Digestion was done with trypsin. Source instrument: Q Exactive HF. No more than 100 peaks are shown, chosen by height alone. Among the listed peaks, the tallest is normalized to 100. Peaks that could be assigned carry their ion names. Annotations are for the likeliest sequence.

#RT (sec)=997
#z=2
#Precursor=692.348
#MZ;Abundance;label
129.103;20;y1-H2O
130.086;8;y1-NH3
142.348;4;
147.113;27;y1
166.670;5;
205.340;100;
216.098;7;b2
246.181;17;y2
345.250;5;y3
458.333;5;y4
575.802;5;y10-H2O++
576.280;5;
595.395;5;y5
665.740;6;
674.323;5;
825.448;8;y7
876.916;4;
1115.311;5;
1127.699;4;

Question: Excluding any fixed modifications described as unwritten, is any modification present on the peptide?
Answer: No, none to report.

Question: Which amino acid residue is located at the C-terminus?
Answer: K (lysine).

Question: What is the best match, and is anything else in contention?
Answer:
#1 TNQNTDDHLVVK, 99%